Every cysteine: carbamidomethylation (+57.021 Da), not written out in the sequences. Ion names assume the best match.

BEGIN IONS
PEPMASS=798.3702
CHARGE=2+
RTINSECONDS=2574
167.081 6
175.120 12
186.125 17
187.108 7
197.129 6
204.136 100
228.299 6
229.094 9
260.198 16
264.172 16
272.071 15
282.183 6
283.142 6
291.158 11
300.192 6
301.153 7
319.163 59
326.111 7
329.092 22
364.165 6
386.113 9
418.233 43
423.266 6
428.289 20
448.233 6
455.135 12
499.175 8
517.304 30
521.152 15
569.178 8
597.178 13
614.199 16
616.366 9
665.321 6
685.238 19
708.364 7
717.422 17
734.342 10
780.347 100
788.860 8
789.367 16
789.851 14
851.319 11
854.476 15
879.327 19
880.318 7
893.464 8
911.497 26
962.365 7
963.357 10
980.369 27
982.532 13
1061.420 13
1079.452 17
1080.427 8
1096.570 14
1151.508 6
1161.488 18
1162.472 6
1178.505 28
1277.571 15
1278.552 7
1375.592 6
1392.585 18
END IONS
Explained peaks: 204.136 y2 +GK, 319.163 y3 +D, 418.233 y4 +V, 517.304 y5 +V, 616.366 y6 +V, 717.422 y7 +T, 854.476 y8 +H, 911.497 y9 +G, 982.532 y10 +A, 1096.570 y11 +N, 272.071 b2 +CQ[-17.0265], 329.092 b3 +G, 386.113 b4 +G, 614.199 b6 +NN, 685.238 b7 +A, 879.327 b9 +GH, 980.369 b10 +T, 1079.452 b11 +V, 1178.505 b12 +V, 1277.571 b13 +V, 1392.585 b14 +D, 186.125 y2-H2O, 187.108 y2-NH3, 301.153 y3-H2O, 597.178 b6-NH3, 962.365 b10-H2O, 1061.420 b11-H2O, 1161.488 b12-NH3, 1375.592 b14-NH3, 851.319 a9, 789.367 precursor-H2O++, 789.851 precursor-NH3++, 229.094 internal NN, 282.183 internal TVV-H2O, 300.192 internal TVV
Shortlist:
1) CQ[-17.0265]GGNNAGHTVVVDGK - 70%

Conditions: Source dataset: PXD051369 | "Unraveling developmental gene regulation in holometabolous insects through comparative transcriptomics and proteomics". The sample originates from Bombyx mori. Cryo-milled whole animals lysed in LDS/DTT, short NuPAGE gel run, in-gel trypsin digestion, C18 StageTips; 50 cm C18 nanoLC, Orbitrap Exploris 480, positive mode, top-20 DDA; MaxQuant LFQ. The sample: material: whole animal; time: egg, freshly laid (white); stage: egg. Protein digestion was performed with trypsin. Instrument used: Orbitrap Exploris 480. Fragmentation used: HCD.